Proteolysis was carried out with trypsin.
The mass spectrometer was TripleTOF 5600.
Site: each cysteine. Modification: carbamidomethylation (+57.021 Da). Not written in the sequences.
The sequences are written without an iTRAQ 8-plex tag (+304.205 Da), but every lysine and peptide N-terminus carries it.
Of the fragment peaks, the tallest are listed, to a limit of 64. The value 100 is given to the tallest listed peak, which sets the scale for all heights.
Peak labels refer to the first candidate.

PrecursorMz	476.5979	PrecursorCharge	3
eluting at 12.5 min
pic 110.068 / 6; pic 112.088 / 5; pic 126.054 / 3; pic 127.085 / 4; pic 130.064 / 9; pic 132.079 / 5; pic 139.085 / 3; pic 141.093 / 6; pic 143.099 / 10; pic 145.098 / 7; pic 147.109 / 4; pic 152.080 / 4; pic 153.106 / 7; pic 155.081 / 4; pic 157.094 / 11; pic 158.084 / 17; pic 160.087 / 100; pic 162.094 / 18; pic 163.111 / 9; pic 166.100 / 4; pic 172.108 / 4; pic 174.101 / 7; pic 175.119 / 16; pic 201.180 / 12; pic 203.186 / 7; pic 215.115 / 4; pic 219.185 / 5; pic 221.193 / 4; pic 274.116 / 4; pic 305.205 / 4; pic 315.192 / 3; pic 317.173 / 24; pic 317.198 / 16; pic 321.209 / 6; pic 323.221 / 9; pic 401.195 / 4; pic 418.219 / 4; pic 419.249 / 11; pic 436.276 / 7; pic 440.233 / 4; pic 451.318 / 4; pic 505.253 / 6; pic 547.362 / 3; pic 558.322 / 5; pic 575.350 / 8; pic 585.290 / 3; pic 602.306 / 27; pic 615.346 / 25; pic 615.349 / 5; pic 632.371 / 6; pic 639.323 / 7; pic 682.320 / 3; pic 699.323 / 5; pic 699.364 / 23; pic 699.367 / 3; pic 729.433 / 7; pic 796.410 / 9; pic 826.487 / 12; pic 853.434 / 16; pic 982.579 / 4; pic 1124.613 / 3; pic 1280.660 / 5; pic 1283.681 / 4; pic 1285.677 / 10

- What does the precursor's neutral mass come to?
  Neutral mass = 3 × (m/z − 1.00728) = 1426.772 Da.

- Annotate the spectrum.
  602.306 [y5+] | 699.364 [y6+] | 853.434 [y8+] | 175.119 [y1+] | 826.487 [b5+] | 419.249 [b1+] | 796.410 [y7+] | 575.350 [b2+] | 729.433 [b4+] | 632.371 [b3+] | 505.253 [y4+] | 558.322 [b2-NH3+] | 112.088 [imm R-NH3] | 615.349 [b3-NH3+] | 401.195 [y3-NH3+] | 215.115 [y2-NH3+] | 418.219 [y3+] | 682.320 [y6-NH3+] | 547.362 [a2+] | 585.290 [y5-NH3+]

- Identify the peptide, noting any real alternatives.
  {"NRGPPPSWGR": "very strong"}